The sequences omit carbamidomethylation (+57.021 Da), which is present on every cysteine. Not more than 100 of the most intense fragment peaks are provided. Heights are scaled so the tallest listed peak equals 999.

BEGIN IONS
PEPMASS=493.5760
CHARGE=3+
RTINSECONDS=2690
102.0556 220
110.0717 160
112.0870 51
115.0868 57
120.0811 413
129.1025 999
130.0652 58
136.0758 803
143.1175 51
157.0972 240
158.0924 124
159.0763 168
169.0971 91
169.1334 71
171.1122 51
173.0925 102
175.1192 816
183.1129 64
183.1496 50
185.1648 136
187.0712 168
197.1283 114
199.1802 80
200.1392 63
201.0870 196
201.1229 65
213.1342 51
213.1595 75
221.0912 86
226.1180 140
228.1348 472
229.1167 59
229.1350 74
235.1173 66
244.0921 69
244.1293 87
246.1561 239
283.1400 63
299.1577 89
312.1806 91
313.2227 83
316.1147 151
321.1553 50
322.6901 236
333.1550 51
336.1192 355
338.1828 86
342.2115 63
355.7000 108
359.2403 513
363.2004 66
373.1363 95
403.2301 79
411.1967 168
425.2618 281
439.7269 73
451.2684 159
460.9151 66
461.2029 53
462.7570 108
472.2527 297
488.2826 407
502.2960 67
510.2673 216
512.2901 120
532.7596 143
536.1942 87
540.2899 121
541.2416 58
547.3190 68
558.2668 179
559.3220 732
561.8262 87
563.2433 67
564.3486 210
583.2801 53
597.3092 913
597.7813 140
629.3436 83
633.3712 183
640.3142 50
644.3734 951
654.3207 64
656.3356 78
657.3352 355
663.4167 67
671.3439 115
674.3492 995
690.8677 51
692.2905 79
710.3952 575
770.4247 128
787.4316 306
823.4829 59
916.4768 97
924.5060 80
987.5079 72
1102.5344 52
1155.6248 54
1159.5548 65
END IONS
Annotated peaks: 129.10 a2, 674.35 y6, 175.12 y1, 136.08 Y immonium, 559.32 y5, 359.24 y3, 488.28 y4, 336.12 int(YGD), 787.43 y7, 157.10 b2, 246.16 y2, 102.06 E immonium, 316.11 int(DAE), 158.09 y1-NH3, 916.48 y8, 373.14 int(GDAE), 692.29 b7, 656.34 y6-H2O, 987.51 y9, 244.09 int(GDA), 563.24 b6, 1159.55 y11, 342.21 y3-NH3, 1102.53 y10, 112.09 R-NH3 immonium
First choice: GVYGDAEIDAELAR, probability 0.99
Calculated mass: 1477.7049 Da | Source protein: Aminopeptidase N (FRAAL1858, Q0RPM3) | Location: 696-709 | Protein's organism: Frankia alni | Measured neutral mass: 1477.706 Da | Residues whose order the peaks leave open: G1-V2
Likely interfering peptide: VPQGQFLLGDLHR [z=3] - 197.13 b2, 312.18 y2, 425.26 y3, 510.27 b5, 540.29 y4, 597.31 y5, 657.34 b6, 710.40 y6, 770.42 b7, 823.48 y7, 1155.62 y10

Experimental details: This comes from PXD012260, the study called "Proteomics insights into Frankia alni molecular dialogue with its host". Material from Frankia alni ACN14a was analysed. Conditions of this sample: strain: ACN14a. Cleaved with trypsin. Instrument used: Q Exactive.